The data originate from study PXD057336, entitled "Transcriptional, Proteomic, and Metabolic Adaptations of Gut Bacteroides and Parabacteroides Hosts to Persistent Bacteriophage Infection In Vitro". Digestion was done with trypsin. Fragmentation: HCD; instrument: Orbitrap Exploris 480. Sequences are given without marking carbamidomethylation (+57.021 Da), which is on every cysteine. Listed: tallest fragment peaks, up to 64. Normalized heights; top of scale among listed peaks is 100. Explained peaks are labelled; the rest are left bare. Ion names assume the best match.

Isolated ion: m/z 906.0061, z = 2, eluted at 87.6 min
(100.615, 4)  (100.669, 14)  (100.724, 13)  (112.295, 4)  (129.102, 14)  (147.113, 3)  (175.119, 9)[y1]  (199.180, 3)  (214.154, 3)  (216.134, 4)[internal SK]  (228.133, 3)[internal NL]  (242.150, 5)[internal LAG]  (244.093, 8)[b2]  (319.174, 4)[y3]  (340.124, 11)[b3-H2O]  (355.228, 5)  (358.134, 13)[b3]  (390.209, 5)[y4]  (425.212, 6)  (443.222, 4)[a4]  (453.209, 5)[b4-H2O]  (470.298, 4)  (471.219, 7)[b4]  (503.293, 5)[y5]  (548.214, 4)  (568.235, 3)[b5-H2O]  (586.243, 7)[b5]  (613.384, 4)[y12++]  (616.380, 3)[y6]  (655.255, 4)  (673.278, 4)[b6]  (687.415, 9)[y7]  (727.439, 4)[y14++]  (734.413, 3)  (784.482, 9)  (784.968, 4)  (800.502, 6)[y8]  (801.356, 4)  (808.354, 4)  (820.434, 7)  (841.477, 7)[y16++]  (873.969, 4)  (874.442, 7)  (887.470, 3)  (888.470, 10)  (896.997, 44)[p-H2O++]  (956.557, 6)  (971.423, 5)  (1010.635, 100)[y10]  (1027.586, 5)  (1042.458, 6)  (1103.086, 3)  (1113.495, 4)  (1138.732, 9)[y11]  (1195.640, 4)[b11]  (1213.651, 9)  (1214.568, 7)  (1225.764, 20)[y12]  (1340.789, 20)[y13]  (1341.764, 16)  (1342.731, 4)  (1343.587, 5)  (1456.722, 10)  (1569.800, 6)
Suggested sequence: ENNLDSKPIIALLAGSR - 0.99
Elemental formula: C78H135N23O26; Share of listed intensity explained: 60%; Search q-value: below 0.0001; Taxon: Bacteroides intestinalis; Observed mass: 1809.998 Da